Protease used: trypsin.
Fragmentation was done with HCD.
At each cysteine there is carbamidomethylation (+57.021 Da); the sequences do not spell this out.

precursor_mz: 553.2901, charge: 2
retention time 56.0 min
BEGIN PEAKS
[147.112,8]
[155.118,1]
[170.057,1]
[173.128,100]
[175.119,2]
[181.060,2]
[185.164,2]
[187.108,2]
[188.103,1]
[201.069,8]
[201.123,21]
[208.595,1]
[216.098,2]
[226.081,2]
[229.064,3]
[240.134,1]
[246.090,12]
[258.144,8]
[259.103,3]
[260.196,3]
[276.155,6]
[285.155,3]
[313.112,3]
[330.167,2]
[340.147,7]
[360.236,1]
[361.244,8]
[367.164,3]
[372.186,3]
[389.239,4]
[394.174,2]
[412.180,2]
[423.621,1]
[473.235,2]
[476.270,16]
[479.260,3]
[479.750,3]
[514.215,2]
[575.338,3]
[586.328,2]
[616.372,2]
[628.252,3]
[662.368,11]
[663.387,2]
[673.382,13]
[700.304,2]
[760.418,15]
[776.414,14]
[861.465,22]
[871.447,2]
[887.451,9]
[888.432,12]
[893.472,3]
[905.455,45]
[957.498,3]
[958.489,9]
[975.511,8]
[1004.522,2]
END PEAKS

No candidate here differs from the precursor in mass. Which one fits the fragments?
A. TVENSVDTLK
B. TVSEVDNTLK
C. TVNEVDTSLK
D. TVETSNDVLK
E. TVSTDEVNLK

A
Matching b and y ions: 11 for A, 6 for B, 6 for C, 7 for D and 5 for E.

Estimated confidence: 99%
Assigned peaks: a2 173.128; y8 905.455; b2 201.123; y4 476.270; y7 776.414; y8-NH3 888.432; y6 662.368; y8-H2O 887.451; y1 147.112; y3 361.244; y2 260.196; y5 575.338; y9 1004.522; int. SV 187.108; b5-NH3 514.215; b3 330.167
Another precursor seems to contribute: MNTSGNLIEK, 2+, precursor 553.78. Ions: b2 246.090; y2 276.155; y3 389.239; y6 673.382; y7 760.418; y8 861.465; y9 975.511